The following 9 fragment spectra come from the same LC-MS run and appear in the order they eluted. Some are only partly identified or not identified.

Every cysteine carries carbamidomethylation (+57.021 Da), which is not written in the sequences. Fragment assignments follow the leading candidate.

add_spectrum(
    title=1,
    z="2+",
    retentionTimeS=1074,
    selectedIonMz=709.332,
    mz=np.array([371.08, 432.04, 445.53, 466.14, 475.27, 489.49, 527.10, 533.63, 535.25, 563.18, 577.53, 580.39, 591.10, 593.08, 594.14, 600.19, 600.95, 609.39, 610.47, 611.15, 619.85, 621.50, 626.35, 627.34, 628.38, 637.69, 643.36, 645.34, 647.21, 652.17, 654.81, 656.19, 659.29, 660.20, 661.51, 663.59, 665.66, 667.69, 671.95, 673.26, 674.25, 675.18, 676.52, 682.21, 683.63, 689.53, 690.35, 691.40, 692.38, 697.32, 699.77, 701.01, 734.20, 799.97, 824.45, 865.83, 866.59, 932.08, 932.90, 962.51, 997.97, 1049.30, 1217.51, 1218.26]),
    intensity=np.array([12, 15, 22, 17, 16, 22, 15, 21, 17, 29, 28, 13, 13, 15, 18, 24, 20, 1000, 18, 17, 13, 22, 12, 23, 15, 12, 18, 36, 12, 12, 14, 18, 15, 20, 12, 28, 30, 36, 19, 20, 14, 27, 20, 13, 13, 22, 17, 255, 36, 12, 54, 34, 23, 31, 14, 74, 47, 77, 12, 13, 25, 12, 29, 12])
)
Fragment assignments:
y(12) 1217.51
y(12)++ 609.39
Interpretation: SIPASDQQDASGNK
Probability: 90%
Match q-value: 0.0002

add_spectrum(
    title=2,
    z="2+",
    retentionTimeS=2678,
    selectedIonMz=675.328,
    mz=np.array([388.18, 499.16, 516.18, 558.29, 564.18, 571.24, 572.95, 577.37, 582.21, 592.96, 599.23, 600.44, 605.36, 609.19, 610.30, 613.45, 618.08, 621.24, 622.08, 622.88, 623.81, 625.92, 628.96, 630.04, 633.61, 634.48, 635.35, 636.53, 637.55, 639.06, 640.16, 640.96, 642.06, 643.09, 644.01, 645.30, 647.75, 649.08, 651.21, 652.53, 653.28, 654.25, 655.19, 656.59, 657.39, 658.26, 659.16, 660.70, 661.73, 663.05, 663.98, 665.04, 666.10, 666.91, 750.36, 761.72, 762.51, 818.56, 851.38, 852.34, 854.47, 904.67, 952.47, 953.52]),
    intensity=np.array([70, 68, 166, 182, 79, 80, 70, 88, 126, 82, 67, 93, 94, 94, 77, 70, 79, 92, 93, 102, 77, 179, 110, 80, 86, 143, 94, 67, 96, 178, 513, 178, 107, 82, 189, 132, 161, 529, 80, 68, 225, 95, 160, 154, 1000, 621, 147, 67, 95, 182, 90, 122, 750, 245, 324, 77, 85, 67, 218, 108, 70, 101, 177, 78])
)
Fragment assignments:
y(3) +NVR 388.18
y(4) +Q 516.18
y(6) +AY 750.36
y(7) +T 851.38
y(8) +T 952.47
y(9)++ +Y 558.29
b(5)-H2O 582.21
b(6)-H2O 653.28
p-H2O++ 666.10
b(6)-H2O isotope 654.25
y(7) isotope 852.34
y(8) isotope 953.52
Interpretation: FSYTTAYQNVR
Probability: 99%
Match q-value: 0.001

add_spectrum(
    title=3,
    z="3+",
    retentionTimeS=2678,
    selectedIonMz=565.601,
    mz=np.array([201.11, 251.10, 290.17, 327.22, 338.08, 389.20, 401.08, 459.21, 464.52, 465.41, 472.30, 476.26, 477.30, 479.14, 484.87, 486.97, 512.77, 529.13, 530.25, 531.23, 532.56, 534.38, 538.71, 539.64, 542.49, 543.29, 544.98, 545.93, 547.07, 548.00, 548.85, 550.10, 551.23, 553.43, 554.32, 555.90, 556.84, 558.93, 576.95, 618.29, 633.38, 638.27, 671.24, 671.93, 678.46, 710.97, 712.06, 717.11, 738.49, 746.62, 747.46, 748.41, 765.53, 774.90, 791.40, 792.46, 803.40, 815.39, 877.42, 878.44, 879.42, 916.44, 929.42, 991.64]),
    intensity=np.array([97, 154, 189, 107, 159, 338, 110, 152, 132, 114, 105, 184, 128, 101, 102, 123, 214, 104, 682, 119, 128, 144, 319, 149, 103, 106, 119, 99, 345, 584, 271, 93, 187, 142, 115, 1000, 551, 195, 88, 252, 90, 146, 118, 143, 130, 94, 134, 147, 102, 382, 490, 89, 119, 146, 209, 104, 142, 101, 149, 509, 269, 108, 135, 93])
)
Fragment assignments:
y(4) 551.23
y(5) +S 638.27
y(9)++ 512.77
y(10)++ +A 548.00
y(11)++ +G 576.95
b(2) +AE 201.11
b(4) +EA 401.08
b(5) +A 472.30
b(6) +A 543.29
b(8) +GA 671.24
b(15)++ 710.97
b(16)++ +Q 774.90
y(7)-NH3 791.40
y(7)-NH3 isotope 792.46
Interpretation: AEEAAAGASEGLSEFQK
Probability: 99%
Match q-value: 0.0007

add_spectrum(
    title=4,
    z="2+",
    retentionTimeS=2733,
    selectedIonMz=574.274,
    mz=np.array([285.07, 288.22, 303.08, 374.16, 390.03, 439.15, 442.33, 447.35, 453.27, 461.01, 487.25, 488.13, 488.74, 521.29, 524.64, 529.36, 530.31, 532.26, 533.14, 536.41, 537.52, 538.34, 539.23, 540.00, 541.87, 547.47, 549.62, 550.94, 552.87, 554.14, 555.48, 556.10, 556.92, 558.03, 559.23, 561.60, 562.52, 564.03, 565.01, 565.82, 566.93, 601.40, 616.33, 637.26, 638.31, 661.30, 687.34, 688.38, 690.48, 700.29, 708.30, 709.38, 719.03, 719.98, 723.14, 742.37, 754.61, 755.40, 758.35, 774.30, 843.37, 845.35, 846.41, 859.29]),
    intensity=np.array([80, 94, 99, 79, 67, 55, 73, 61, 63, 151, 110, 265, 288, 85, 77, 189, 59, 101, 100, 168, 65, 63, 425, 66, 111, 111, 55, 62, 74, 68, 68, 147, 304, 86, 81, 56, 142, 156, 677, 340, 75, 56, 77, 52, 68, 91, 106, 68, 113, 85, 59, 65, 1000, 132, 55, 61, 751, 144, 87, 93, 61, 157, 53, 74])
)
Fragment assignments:
y(2) +QR 303.08
y(3) +A 374.16
y(4) +L 487.25
y(5) +E 616.33
y(6) +A 687.34
y(7) +A 758.35
b(3) +(+42.01)-M(+15.99)EA 390.03
b(4) +A 461.01
b(5) +A 532.26
b(6) +E 661.30
b(7) +L 774.30
b(8) +A 845.35
y(2)-H2O 285.07
p-H2O++ 565.01
b(8) isotope 846.41
Interpretation: (+42.01)-M(+15.99)EAAAELAQR
Probability: 99%
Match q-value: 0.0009

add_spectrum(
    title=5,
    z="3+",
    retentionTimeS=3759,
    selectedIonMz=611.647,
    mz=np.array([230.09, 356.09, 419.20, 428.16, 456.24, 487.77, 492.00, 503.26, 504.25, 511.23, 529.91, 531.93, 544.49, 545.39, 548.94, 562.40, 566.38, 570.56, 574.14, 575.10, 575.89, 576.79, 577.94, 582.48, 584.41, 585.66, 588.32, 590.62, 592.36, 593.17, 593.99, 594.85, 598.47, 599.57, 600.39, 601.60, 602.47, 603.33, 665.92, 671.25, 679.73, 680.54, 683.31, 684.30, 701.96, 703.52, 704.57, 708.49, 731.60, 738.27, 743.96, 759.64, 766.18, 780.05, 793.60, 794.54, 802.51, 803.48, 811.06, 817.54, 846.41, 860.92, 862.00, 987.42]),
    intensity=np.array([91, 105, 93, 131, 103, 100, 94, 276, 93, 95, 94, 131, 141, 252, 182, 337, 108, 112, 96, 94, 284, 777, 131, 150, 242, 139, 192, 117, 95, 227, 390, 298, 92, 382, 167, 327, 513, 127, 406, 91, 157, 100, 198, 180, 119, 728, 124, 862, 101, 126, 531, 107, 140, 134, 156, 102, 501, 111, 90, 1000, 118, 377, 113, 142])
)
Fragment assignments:
y(2) +PN 230.09
y(4) +PT 428.16
y(5) +R 584.41
y(6) +V 683.31
y(7) +Y 846.41
y(9)++ +GA 487.77
y(10)++ +L 544.49
y(12)++ +DQ 665.92
b(5) 503.26
b(10) 987.42
b(11)++ +Y 575.89
b(13)++ +VR 703.52
b(15)++ +PT 802.51
b(5) isotope 504.25
Interpretation: AGQFVDQLGAYVRPTPN
Probability: 99%
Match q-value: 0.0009

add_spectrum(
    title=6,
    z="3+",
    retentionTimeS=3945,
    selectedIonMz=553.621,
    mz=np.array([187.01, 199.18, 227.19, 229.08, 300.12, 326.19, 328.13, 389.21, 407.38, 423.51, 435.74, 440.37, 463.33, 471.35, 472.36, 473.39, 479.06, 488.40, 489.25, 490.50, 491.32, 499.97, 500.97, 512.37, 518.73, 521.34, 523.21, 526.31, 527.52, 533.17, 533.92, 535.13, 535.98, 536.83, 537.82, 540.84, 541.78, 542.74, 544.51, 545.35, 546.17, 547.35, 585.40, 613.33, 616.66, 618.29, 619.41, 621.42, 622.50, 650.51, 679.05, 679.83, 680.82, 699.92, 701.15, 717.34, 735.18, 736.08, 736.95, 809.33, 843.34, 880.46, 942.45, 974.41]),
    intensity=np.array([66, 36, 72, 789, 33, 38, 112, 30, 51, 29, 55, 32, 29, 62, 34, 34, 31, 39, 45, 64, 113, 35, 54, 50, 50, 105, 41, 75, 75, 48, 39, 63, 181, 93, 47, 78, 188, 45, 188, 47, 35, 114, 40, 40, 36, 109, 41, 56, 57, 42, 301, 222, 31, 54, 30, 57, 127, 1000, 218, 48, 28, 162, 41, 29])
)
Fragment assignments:
y(4) 489.25
y(5) +E 618.29
y(6) +V 717.34
y(8)++ +EE 488.40
y(9)++ +L 544.51
b(8) 942.45
b(9)++ +V 521.34
y(9)-H2O++ 535.98
y(5) isotope 619.41
Interpretation: QLLTDLEEVEEVNK
Probability: 90%
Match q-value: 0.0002

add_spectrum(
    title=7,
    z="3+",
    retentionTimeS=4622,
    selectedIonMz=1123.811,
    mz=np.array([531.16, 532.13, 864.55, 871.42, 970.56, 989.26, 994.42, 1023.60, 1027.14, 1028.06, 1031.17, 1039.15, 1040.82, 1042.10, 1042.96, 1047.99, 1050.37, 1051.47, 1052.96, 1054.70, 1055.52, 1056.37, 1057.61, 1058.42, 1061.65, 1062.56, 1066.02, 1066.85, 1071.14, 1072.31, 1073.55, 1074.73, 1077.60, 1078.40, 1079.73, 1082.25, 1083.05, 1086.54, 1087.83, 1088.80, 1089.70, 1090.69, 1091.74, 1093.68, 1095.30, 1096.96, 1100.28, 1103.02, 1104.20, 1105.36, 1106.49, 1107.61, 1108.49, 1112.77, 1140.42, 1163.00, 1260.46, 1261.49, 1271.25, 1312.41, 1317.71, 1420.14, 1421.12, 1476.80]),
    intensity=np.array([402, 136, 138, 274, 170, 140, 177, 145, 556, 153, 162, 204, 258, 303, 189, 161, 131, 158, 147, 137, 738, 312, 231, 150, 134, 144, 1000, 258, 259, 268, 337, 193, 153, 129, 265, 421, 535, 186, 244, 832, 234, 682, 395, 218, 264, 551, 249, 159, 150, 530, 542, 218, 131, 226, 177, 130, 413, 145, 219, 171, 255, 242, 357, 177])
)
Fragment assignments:
y(4) 531.16
y(18)++ 1027.14
y(19)++ +G 1055.52
y(21)++ +GL 1140.42
b(10) 1090.69
b(12) +GL 1260.46
b(13) +G 1317.71
b(20)++ 994.42
b(27)++ 1420.14
y(10) or y(24)++ 1312.41
y(4) isotope 532.13
b(10) isotope 1091.74
b(12) isotope 1261.49
Interpretation: GACQICGDDLGLGPGGDPFVACNECAFPVCR
Probability: 60%

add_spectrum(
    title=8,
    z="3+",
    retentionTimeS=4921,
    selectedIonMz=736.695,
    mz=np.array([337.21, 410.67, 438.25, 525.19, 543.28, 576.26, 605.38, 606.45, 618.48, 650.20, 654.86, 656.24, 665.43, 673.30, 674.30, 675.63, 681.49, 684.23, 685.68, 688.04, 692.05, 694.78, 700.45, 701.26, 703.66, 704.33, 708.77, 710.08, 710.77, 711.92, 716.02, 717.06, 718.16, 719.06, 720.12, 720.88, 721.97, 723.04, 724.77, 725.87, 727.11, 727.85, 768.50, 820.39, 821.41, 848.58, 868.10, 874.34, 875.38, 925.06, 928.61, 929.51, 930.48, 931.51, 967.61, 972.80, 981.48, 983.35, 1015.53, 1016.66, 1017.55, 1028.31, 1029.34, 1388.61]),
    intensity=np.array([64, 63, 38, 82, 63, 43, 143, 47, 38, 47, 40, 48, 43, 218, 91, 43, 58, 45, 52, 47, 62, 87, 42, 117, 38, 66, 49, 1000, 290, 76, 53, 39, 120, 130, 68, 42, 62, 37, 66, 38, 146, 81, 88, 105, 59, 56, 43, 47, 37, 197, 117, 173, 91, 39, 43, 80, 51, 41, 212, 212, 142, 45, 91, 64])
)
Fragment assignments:
y(4) 576.26
y(5) +P 673.30
y(5)++ 337.21
y(6) +F 820.39
y(6)++ 410.67
y(16)++ 925.06
y(17)++ +I 981.48
b(13) 1388.61
b(14)++ +F 768.50
y(5) isotope 674.30
y(6) isotope 821.41
Interpretation: FVIPGDSSDLDLEFPQCLR
Probability: 90%
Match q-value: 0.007

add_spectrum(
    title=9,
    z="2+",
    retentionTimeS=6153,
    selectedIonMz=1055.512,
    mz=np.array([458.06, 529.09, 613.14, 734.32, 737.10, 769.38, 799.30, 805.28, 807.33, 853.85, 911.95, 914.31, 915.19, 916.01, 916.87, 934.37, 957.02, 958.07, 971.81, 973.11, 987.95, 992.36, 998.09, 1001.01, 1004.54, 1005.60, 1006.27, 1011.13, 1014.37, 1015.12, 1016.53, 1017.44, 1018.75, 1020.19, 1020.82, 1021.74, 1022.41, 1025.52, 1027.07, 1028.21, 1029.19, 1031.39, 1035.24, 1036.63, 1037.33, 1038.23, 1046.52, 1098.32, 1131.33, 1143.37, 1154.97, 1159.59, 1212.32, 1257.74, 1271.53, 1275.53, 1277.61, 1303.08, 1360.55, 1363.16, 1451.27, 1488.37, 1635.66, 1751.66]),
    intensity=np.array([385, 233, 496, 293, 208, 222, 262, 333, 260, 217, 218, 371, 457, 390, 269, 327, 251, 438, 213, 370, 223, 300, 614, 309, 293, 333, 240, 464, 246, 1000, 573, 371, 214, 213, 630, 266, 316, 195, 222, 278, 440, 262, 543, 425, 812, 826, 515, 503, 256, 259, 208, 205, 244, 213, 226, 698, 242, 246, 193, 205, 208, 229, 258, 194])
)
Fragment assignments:
y(5) 529.09
y(8) +SWL 915.19
y(10) +IM 1159.59
y(14) 1635.66
y(11)-NH3 1271.53
b(7)-NH3 734.32
b(8)-NH3 805.28
y(4) or b(5)-NH3 458.06
Interpretation: QGSDSFEAEIMSWLATPLK
Probability: 90%
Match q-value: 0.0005

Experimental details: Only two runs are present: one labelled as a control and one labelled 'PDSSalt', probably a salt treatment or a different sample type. The proteins underwent trypsin digestion. Precursor fragmentation: CID. Fragment tolerance: 0.5 m/z.